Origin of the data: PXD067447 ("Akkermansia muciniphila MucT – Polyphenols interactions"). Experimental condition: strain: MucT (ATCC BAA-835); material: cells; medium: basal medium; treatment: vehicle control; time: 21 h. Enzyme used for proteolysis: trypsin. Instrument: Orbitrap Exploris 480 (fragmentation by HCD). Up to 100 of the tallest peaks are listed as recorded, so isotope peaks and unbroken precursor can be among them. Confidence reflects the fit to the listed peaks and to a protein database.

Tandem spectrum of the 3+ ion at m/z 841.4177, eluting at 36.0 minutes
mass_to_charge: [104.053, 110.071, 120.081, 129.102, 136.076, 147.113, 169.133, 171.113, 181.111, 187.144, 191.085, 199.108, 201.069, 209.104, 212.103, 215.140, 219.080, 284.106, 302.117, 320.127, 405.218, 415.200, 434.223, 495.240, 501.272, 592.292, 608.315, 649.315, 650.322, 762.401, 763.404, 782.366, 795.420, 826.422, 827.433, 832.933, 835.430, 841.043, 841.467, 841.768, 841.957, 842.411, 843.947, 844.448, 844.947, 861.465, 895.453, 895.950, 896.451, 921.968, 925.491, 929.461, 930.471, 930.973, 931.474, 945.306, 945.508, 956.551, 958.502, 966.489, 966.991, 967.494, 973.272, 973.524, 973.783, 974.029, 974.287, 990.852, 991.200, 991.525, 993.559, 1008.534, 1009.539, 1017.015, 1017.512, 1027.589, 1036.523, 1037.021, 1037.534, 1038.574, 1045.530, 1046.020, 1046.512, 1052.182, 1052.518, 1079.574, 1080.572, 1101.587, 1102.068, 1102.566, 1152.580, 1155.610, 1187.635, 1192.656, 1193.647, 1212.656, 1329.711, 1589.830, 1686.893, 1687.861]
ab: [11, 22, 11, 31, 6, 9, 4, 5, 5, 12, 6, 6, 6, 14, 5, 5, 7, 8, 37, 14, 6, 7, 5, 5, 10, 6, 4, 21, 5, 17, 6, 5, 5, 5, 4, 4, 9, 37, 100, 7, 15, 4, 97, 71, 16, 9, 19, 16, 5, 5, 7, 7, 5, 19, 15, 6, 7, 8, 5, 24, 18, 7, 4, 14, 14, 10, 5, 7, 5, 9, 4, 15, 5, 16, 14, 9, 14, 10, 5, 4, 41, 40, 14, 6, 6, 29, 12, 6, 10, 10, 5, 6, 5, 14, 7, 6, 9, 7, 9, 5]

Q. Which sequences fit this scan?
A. MSTLGTAACPPYHIAFVIGGTSAEK
Estimated confidence: 0.99

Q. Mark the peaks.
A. y1+ +K 147.113 | y4+ +SAE 434.223 | y6+ +GT 592.292 | y7+ +G 649.315 | y8+ +I 762.401 | y9+ +V 861.465 | y10+ +F 1008.534 | y11+ +A 1079.574 | y12+ +I 1192.656 | y13+ +H 1329.711 | y15+ +PY 1589.830 | y15++ 795.420 | y16+ +P 1686.893 | y16++ 843.947 | y17++ +C 895.453 | y18++ +A 930.973 | y19++ +A 966.489 | y20++ +T 1017.015 | y21++ +G 1045.530 | y22++ +L 1102.068 | y23++ +T 1152.580 | b2+ +MS 219.080 | b3+ +T 320.127 | y1-H2O+ 129.102 | y4-NH3++ 209.104 | y18-H2O++ 921.968 | y21-H2O++ 1036.523 | b2-H2O+ 201.069 | b3-H2O+ 302.117 | b4-H2O+ 415.200 | a2+ 191.085 | internal LG 171.113 | internal TL-CO 187.144 | internal TL 215.140 | internal PPYHI 608.315 | immonium M 104.053 | immonium H 110.071 | immonium F 120.081 | immonium Y 136.076 | y7+ isotope 650.322 | y8+ isotope 763.404 | y16++ isotope 844.448 | y16++ 2nd isotope 844.947 | y17++ isotope 895.950 | y17++ 2nd isotope 896.451 | y18++ isotope 931.474 | y19++ isotope 966.991 | y19++ 2nd isotope 967.494 | y10+ isotope 1009.539 | y20++ isotope 1017.512 | y21-H2O++ isotope 1037.021 | y11+ isotope 1080.572 | y22++ isotope 1102.566

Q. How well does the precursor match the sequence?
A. With a calculated m/z of 841.4188, the error comes to -1.3 ppm.

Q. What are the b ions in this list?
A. b2 and b3.